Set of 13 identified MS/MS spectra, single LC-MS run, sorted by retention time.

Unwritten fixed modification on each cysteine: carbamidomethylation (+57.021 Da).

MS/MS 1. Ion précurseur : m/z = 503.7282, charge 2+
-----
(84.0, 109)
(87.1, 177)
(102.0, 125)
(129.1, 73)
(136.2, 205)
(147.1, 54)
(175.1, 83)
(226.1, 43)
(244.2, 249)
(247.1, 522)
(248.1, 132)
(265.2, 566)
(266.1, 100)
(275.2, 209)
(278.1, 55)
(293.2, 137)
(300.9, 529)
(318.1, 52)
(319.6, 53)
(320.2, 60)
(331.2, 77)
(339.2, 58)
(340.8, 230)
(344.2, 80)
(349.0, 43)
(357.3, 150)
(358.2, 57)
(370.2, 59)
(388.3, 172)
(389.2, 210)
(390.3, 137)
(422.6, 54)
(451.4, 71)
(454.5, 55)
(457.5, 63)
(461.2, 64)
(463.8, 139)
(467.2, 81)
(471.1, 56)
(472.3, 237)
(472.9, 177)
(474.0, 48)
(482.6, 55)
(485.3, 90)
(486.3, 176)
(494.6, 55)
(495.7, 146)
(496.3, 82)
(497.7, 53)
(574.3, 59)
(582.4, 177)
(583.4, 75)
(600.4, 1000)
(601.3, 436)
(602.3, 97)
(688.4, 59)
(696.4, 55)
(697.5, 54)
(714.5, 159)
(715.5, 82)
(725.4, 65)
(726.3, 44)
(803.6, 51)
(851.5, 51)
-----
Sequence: EYNPDGSPK
ID confidence: 99%
Next best: nothing close
Explained peaks: 147.1 y1 | 244.2 y2 | 331.2 y3 | 388.3 y4 | 600.4 y6 | 300.9 y6^2 | 714.5 y7 | 293.2 b2 | 129.1 y1-H2O | 226.1 y2-H2O | 370.2 y4-H2O | 485.3 y5-H2O | 696.4 y7-H2O | 275.2 b2-H2O | 389.2 b3-H2O | 102.0 a1 | 265.2 a2 | 486.3 b4-H2O or y5-NH3 | 136.2 Y immonium | 601.3 y6 M+1 | 715.5 y7 M+1

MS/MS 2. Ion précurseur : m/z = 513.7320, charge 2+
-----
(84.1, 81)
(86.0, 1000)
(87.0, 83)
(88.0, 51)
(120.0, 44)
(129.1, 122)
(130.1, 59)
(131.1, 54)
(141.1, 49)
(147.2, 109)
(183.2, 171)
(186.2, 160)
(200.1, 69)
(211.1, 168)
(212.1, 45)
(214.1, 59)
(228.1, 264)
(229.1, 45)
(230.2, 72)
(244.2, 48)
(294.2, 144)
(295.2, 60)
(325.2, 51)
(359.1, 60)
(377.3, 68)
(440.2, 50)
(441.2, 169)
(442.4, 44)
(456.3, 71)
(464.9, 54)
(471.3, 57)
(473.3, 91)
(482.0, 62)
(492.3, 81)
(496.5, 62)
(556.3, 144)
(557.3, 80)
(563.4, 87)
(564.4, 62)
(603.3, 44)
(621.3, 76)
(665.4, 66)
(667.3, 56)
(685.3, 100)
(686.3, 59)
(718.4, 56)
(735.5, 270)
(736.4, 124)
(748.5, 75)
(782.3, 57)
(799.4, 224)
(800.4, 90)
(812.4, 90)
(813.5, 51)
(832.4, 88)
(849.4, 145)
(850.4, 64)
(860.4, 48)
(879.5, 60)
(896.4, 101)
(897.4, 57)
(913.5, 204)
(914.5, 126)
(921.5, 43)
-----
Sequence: LNNEDFM[+15.9949]K
ID confidence: 99%
Next best: nothing close
Explained peaks: 147.2 y1 | 294.2 y2 | 441.2 y3 | 556.3 y4 | 685.3 y5 | 799.4 y6 | 913.5 y7 | 228.1 b2 | 471.3 b4 | 129.1 y1-H2O | 667.3 y5-H2O | 782.3 y6-NH3 | 896.4 y7-NH3 | 211.1 b2-NH3 | 325.2 b3-NH3 | 200.1 a2 | 442.4 y3 M+1 | 686.3 y5 M+1 | 800.4 y6 M+1 | 897.4 y7-NH3 M+1 | 914.5 y7 M+1

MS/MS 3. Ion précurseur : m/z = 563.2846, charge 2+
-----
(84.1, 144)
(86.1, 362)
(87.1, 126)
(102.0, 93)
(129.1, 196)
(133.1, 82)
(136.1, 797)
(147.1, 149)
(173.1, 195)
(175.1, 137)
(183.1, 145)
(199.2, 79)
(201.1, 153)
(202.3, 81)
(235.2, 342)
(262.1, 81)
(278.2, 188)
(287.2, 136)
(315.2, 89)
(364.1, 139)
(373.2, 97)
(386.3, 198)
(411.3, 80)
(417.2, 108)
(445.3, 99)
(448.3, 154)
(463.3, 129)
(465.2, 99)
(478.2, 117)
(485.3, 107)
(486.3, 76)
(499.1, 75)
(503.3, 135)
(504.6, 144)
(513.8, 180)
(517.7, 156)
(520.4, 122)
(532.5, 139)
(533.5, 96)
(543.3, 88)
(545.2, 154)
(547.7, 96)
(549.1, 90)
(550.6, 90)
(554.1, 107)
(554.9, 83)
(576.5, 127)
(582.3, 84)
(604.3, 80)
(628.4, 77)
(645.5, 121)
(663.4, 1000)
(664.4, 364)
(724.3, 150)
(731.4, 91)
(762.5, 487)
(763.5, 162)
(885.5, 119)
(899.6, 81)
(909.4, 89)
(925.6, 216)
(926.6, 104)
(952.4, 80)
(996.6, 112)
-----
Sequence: EAYVSQAVMK
ID confidence: 99%
Next best: nothing close
Explained peaks: 147.1 y1 | 278.2 y2 | 448.3 y4 | 576.5 y5 | 663.4 y6 | 762.5 y7 | 925.6 y8 | 996.6 y9 | 499.1 y9^2 | 201.1 b2 | 364.1 b3 | 463.3 b4 | 129.1 y1-H2O | 183.1 b2-H2O | 445.3 b4-H2O | 731.4 b7-H2O | 173.1 a2 | 136.1 Y immonium | 664.4 y6 M+1 | 763.5 y7 M+1 | 926.6 y8 M+1

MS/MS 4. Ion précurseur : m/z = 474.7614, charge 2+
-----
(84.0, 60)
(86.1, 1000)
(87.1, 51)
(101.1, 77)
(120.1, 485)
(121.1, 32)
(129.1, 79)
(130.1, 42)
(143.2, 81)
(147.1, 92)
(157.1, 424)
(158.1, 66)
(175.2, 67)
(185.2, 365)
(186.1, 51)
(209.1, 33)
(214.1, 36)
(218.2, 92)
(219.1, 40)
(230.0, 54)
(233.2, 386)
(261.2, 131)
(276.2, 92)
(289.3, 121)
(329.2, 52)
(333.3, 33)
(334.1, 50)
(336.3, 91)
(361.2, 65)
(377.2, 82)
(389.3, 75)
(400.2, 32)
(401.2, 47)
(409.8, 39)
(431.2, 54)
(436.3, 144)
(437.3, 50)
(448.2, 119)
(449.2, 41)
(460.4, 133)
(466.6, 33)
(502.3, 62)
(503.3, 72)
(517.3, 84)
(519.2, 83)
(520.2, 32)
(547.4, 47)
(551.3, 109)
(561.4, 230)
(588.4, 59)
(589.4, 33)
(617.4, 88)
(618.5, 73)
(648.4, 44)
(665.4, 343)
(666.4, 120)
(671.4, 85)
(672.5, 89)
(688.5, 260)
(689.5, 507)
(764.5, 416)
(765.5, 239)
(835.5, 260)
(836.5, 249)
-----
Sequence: LAVNDFAAK
ID confidence: 99%
Next best: nothing close
Explained peaks: 147.1 y1 | 218.2 y2 | 289.3 y3 | 436.3 y4 | 551.3 y5 | 276.2 y5^2 | 665.4 y6 | 333.3 y6^2 | 764.5 y7 | 835.5 y8 | 185.2 b2 | 129.1 y1-H2O | 648.4 y6-NH3 | 157.1 a2 | 120.1 F immonium | 437.3 y4 M+1 | 666.4 y6 M+1 | 765.5 y7 M+1

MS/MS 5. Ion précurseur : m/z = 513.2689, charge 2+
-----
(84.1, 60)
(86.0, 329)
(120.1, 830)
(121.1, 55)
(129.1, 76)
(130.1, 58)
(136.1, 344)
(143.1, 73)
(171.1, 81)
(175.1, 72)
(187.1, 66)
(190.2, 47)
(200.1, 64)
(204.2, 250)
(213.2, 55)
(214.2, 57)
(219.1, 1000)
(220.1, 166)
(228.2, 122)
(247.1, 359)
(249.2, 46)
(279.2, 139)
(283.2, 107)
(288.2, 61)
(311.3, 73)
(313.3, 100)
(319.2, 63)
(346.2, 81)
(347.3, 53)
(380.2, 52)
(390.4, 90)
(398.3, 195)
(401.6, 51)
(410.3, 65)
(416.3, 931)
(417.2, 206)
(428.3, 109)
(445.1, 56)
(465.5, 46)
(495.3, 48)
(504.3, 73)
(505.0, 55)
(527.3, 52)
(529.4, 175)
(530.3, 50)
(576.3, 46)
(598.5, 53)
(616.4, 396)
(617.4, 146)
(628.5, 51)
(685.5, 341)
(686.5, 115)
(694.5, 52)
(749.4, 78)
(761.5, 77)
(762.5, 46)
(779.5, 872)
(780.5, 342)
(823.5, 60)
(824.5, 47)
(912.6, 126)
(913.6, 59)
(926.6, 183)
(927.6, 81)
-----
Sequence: VFYSLPDGK
ID confidence: 99%
Next best: nothing close
Explained peaks: 204.2 y2 | 319.2 y3 | 416.3 y4 | 529.4 y5 | 616.4 y6 | 779.5 y7 | 390.4 y7^2 | 926.6 y8 | 247.1 b2 | 410.3 b3 | 129.1 y1-H2O | 398.3 y4-H2O | 598.5 y6-H2O | 761.5 y7-H2O | 219.1 a2 | 504.3 prec-H2O^2 | 86.0 L/I immonium | 120.1 F immonium | 136.1 Y immonium | 417.2 y4 M+1 | 530.3 y5 M+1 | 617.4 y6 M+1 | 780.5 y7 M+1 | 927.6 y8 M+1

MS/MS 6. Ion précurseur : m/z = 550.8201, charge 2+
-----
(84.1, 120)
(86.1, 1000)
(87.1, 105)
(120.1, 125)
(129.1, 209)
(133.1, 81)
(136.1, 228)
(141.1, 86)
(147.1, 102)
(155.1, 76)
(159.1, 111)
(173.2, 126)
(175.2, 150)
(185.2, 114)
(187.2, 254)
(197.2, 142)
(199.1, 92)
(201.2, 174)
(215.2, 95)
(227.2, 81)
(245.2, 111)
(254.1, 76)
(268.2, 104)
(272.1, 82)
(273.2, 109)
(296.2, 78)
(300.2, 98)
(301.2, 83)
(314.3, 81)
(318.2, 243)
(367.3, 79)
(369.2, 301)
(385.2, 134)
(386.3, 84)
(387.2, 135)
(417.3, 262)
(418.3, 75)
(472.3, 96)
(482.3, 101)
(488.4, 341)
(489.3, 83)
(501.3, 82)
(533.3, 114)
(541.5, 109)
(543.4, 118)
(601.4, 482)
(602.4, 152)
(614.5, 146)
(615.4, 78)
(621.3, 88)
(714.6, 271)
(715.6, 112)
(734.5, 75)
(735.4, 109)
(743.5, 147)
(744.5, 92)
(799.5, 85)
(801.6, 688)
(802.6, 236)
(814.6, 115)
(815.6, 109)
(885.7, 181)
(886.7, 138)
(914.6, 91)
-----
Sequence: ADISIIAVGNK
ID confidence: 99%
Next best: nothing close
Explained peaks: 147.1 y1 | 318.2 y3 | 417.3 y4 | 488.4 y5 | 601.4 y6 | 714.6 y7 | 801.6 y8 | 914.6 y9 | 187.2 b2 | 300.2 b3 | 387.2 b4 | 369.2 b4-H2O | 482.3 b5-H2O | 159.1 a2 | 272.1 a3 | 86.1 L/I immonium | 418.3 y4 M+1 | 489.3 y5 M+1 | 602.4 y6 M+1 | 715.6 y7 M+1 | 802.6 y8 M+1

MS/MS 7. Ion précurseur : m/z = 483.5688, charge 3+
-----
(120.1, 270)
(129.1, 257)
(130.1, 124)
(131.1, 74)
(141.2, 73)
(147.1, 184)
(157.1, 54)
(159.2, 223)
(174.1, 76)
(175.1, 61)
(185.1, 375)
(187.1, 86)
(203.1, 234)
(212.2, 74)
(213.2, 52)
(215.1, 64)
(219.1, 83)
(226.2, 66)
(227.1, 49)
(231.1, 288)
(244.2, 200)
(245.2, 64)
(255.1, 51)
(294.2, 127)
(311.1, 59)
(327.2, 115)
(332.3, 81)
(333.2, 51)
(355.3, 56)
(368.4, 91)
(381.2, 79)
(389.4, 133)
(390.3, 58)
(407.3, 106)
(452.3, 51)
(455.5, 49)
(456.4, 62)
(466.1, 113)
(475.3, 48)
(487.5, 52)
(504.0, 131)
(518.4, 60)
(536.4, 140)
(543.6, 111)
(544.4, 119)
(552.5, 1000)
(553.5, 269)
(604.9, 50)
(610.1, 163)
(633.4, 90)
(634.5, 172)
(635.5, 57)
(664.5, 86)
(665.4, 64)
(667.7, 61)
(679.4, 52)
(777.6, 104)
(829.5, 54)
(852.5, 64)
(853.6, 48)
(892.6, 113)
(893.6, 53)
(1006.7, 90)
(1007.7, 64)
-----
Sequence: DDDPNDLKELFK
ID confidence: 99%
Next best: nothing close
Explained peaks: 147.1 y1 | 294.2 y2 | 407.3 y3 | 536.4 y4 | 664.5 y5 | 777.6 y6 | 892.6 y7 | 1006.7 y8 | 504.0 y8^2 | 552.5 y9^2 | 610.1 y10^2 | 231.1 b2 | 129.1 y1-H2O | 518.4 y4-H2O | 203.1 a2 | 389.4 y6^2 or y3-H2O | 120.1 F immonium | 893.6 y7 M+1 | 1007.7 y8 M+1

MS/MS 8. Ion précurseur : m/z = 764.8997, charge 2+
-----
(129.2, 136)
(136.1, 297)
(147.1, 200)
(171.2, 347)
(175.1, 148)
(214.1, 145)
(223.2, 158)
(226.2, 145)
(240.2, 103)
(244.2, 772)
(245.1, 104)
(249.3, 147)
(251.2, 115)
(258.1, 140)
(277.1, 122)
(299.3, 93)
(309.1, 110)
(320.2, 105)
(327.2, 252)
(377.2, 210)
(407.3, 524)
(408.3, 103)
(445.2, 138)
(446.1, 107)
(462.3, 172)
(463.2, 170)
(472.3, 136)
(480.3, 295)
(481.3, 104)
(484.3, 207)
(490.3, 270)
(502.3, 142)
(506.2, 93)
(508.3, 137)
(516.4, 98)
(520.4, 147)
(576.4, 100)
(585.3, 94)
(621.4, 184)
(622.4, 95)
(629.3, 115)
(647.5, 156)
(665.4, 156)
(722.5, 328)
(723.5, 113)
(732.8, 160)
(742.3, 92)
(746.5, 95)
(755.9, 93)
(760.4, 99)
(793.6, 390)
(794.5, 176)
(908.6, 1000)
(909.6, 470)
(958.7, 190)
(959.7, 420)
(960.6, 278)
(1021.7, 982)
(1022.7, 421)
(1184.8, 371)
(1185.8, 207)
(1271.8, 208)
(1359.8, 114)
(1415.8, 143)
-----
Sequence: LGSSYLDATTLYPK
ID confidence: 99%
Next best: nothing close
Explained peaks: 147.1 y1 | 244.2 y2 | 407.3 y3 | 520.4 y4 | 722.5 y6 | 793.6 y7 | 908.6 y8 | 1021.7 y9 | 1184.8 y10 | 1271.8 y11 | 1415.8 y13 | 171.2 b2 | 258.1 b3 | 508.3 b5 | 129.2 y1-H2O | 226.2 y2-H2O | 240.2 b3-H2O | 327.2 b4-H2O | 490.3 b5-H2O | 480.3 a5 | 502.3 y4-H2O or y9-H2O^2 | 621.4 y5 or b6 | 755.9 prec-H2O^2 | 136.1 Y immonium | 408.3 y3 M+1 | 723.5 y6 M+1 | 794.5 y7 M+1 | 909.6 y8 M+1 | 1022.7 y9 M+1 | 1185.8 y10 M+1

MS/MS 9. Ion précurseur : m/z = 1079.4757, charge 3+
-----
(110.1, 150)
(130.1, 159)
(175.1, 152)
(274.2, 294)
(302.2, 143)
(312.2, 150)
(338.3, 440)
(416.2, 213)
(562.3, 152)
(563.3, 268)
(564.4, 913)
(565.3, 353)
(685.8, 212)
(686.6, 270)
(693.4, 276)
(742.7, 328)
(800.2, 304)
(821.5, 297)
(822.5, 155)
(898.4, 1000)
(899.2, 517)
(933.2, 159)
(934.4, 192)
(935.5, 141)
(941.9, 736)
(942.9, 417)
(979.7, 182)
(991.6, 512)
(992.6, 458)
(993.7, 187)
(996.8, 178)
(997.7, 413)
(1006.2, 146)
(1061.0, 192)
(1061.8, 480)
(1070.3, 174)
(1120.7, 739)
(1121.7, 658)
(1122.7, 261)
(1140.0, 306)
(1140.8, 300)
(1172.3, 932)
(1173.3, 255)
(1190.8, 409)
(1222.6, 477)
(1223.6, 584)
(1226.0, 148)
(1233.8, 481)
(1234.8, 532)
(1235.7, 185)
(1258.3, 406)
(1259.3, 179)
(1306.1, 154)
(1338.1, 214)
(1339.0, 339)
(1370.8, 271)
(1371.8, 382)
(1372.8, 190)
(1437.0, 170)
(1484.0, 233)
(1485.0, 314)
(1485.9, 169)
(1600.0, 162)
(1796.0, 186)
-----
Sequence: DWGGM[+15.9949]CATGM[+15.9949]QQSPVDLHIEGLQEPEYR
ID confidence: 99%
Next best: nothing close
Explained peaks: 175.1 y1 | 338.3 y2 | 564.4 y4 | 693.4 y5 | 821.5 y6 | 991.6 y8 | 1120.7 y9 | 1233.8 y10 | 1370.8 y11 | 1484.0 y12 | 742.7 y12^2 | 800.2 y13^2 | 898.4 y15^2 | 941.9 y16^2 | 302.2 b2 | 416.2 b4 | 563.3 b5 | 996.8 y17-H2O^2 | 274.2 a2 | 934.4 b9-H2O or b17^2 | 110.1 H immonium | 565.3 y4 M+1 | 822.5 y6 M+1 | 1121.7 y9 M+1

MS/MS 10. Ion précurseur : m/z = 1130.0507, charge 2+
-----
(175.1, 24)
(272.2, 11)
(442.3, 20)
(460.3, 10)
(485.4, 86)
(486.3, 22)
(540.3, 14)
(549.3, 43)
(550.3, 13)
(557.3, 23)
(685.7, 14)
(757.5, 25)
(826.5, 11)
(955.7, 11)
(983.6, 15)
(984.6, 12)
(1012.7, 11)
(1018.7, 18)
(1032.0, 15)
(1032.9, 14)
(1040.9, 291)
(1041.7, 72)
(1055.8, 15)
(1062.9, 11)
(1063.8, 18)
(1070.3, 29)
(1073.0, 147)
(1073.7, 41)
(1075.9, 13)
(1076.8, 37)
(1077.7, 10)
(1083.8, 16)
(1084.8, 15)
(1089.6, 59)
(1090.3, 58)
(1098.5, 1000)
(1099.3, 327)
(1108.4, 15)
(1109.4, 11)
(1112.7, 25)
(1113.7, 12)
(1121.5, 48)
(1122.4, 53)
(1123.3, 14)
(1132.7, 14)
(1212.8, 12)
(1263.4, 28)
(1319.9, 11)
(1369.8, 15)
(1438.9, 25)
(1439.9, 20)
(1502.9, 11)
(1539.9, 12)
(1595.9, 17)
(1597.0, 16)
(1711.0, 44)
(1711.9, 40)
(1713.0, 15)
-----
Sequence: DGLRDVTPEEQELLDM[+15.9949]INR
ID confidence: 90%
Next best: nothing close
Explained peaks: 175.1 y1 | 549.3 y4 | 1073.0 y18^2 | 442.3 b4 | 557.3 b5 | 757.5 b7 | 1112.7 b10 | 1595.9 b14 | 1711.0 b15 | 550.3 y4 M+1 | 1113.7 b10 M+1 | 1597.0 b14 M+1 | 1711.9 b15 M+1

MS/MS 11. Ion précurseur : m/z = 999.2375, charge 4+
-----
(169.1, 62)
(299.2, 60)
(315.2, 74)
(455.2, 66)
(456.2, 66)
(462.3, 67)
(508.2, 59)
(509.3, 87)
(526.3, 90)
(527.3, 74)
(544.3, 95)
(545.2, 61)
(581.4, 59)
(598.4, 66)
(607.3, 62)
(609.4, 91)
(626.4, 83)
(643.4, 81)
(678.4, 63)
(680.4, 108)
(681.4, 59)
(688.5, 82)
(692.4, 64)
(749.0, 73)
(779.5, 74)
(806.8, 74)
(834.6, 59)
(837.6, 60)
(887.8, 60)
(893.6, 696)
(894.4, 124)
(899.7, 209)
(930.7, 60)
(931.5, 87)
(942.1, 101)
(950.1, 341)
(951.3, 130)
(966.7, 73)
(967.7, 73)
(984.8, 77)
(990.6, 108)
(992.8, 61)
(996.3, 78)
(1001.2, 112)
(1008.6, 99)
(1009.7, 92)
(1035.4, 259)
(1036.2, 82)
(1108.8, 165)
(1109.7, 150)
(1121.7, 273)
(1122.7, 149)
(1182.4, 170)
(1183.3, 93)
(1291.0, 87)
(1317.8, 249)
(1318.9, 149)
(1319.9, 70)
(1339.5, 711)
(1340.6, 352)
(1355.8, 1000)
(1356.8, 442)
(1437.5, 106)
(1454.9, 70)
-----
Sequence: SASAPSVHVTALPVPGCFFAVTGEDSQTTIYRGEGAGEK
ID confidence: 90%
Next best: nothing close
Explained peaks: 966.7 y9 | 749.0 y14^2 | 806.8 y15^2 | 899.7 y17^2 | 950.1 y18^2 | 1035.4 y20^2 | 1108.8 y21^2 | 1182.4 y22^2 | 1291.0 y24^2 | 1339.5 y25^2 | 893.6 y25^3 | 1437.5 y27^2 | 996.3 y28^3 | 1008.6 b11 | 1121.7 b12 | 1317.8 b14 | 315.2 y3-H2O | 299.2 b4-H2O | 1122.7 b12 M+1 | 1318.9 b14 M+1

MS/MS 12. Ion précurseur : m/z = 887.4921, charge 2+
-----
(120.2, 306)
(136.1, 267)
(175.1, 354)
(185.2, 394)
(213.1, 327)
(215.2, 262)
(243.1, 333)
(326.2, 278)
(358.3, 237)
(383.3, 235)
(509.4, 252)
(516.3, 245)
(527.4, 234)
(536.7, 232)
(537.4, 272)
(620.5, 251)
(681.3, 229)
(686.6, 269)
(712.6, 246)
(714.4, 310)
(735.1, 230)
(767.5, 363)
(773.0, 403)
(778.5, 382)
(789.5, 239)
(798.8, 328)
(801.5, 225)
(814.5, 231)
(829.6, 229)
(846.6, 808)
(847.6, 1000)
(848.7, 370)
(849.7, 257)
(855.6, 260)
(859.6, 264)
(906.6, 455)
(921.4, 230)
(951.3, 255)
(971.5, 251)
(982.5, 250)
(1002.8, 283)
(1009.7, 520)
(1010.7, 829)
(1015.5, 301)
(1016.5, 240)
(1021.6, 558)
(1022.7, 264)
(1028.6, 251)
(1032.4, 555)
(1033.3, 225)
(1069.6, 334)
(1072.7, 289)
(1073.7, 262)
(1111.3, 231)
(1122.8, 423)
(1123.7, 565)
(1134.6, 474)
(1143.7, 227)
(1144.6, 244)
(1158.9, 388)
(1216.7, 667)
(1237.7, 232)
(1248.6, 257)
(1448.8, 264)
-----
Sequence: LVIGGSLLDGAGGFLAGEK
ID confidence: 99%
Next best: nothing close
Explained peaks: 778.5 y8 | 906.6 y10 | 1021.6 y11 | 1134.6 y12 | 1448.8 y16 | 213.1 b2 | 326.2 b3 | 383.3 b4 | 527.4 b6 | 509.4 b6-H2O | 185.2 a2 | 120.2 F immonium | 1022.7 y11 M+1

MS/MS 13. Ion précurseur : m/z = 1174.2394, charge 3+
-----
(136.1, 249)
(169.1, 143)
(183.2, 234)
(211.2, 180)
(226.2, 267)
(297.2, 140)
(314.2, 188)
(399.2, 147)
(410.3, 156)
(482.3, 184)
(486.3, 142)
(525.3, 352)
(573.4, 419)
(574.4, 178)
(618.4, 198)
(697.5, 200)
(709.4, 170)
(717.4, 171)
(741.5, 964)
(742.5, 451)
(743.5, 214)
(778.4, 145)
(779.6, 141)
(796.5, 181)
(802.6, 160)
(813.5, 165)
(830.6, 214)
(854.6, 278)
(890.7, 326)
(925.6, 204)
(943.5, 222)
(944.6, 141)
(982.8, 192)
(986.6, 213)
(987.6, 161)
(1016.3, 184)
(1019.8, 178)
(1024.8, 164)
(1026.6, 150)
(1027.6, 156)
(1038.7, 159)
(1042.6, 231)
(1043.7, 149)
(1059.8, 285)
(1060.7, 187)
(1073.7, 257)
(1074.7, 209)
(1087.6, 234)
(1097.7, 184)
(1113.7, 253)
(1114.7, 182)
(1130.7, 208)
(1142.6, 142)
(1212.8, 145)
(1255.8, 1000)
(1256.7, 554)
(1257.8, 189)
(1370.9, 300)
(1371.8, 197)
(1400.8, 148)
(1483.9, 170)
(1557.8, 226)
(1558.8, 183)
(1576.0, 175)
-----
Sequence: EGPHFEVFVDDLGDPSPQALDPATGVLVQEGER
ID confidence: 90%
Next best: nothing close
Explained peaks: 618.4 y5 | 717.4 y6 | 830.6 y7 | 986.6 y9 | 1087.6 y10 | 1255.8 y12 | 1370.9 y13 | 1483.9 y14 | 890.7 y17^2 | 982.8 y19^2 | 211.2 b4^2 | 697.5 b6 | 796.5 b7 | 943.5 b8 | 1042.6 b9 | 1557.8 b14 | 1019.8 b19^2 | 813.5 y7-NH3 | 1059.8 y21-H2O^2 | 169.1 b2-H2O | 778.4 b7-H2O | 944.6 b8 M+1 | 987.6 y9 M+1 | 1043.7 b9 M+1 | 1256.7 y12 M+1 | 1371.8 y13 M+1 | 1558.8 b14 M+1

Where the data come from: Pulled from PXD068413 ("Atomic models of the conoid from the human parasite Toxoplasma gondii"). The sample was prepared from Toxoplasma gondii. The protein sample was treated with trypsin for digestion. Measurements were performed with Orbitrap Eclipse as the instrument. Expect fragment mass errors of up to 0.5 m/z.